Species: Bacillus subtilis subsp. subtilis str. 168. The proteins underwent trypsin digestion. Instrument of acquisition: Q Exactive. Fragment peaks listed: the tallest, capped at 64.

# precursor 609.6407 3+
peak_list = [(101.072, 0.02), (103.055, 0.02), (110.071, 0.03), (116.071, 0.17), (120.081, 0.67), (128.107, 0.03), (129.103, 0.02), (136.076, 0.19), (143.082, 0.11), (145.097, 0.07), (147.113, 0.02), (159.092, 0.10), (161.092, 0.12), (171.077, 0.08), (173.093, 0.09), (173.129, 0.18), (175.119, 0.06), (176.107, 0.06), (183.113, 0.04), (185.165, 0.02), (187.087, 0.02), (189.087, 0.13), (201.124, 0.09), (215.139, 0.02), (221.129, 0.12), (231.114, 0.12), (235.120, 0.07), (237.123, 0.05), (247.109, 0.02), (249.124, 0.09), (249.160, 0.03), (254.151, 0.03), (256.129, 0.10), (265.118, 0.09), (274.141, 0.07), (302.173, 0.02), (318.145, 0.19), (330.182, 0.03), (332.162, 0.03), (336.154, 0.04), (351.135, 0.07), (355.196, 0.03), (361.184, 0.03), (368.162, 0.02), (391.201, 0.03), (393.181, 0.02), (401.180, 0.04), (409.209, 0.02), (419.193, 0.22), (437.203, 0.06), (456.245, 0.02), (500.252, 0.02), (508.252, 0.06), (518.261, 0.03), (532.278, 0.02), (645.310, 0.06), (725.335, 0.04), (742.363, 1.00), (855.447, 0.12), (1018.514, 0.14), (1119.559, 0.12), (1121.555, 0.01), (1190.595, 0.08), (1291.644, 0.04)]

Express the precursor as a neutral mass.
Taking the proton mass 1.00728 off the m/z and then multiplying by 3 gives 1825.900 Da.

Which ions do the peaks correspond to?
175.12 (y_1 +R); 361.18 (y_3 +GE); 508.25 (y_4 +F); 645.31 (y_5 +H); 742.36 (y_6 +P); 855.45 (y_7 +I); 1018.51 (y_8 +Y); 1119.56 (y_9 +T); 1190.60 (y_10 +A); 1291.64 (y_11 +T); 189.09 (b_2 +ST); 336.15 (b_3 +F); 437.20 (b_4 +T); 725.34 (y_6-17); 171.08 (b_2-18); 318.15 (b_3-18); 419.19 (b_4-18); 518.26 (b_5-18); 161.09 (a_2); 409.21 (a_4); 145.10 (int TA-28); 173.09 (int TA); 173.13 (int TV-28); 183.11 (int TV-18); 201.12 (int TV); 221.13 (int TF-28); 231.11 (int TF-18); 235.12 (int PH); 237.12 (int TY-28); 247.11 (int TY-18); 249.12 (int TF); 256.13 (int TAT-18); 265.12 (int TY); 274.14 (int TAT); 302.17 (int TVT); 110.07 (immonium H); 120.08 (immonium F); 136.08 (immonium Y)

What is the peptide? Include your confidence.
STFTVTATYIPHFGER (very strong, 99%)

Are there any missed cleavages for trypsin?
Missed sites: 0.

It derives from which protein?
D-3-phosphoglycerate dehydrogenase (serA, P35136), residues 420 to 435.

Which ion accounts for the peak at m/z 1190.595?
For m/z 1190.595, the assignment is y_10: the last 10 residues (ATYIPHFGER), charge 1+.

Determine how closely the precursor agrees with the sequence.
Theoretical m/z 609.6406; mass error +0.2 ppm.